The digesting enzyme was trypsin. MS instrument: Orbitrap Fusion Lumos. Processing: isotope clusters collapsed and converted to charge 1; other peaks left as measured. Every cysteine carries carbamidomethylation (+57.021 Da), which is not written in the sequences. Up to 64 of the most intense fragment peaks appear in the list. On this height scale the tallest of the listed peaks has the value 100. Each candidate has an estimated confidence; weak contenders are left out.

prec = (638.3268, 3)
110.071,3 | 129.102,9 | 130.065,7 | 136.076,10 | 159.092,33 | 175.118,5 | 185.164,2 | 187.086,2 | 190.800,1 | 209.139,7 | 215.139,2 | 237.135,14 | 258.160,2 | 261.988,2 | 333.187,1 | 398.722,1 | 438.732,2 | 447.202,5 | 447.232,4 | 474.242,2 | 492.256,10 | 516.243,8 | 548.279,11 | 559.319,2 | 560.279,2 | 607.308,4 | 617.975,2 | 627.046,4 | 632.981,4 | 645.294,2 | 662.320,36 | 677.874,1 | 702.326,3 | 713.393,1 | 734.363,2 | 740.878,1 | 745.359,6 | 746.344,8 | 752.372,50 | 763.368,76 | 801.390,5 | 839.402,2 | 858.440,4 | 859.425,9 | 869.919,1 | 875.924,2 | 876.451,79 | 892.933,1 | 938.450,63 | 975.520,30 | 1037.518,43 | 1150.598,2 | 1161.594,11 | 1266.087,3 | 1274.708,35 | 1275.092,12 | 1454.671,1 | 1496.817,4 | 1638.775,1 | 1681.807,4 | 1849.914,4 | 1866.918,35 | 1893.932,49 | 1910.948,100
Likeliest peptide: HVPGTPYWVITNTNTGR
Chance of being right: 0.99
Could also be: none
Mods: none | Formula: C86H129N25O25 | Calculated monoisotopic mass: 1911.9591 Da | Cleavages seen: 11 of 16 | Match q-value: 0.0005 | Measured neutral mass: 1911.959 Da
Peak annotations: 110.071 immonium H; 136.076 immonium Y; 159.092 immonium W; 175.118 y1; 209.139 a2; 215.139 int IT; 237.135 b2; 333.187 y3; 438.732 y8++; 447.202 int PYW; 447.232 y4; 474.242 b5-H2O; 492.256 b5; 516.243 int PGTPY; 548.279 y5; 645.294 y6-NH3; 662.320 y6; 702.326 int PGTPYW; 734.363 b7-H2O; 745.359 y7-H2O; 746.344 y7-NH3; 752.372 b7; 763.368 y7; 858.440 y8-H2O; 859.425 y8-NH3; 876.451 y8; 938.450 b8; 975.520 y9; 1037.518 b9; 1150.598 b10; 1161.594 y10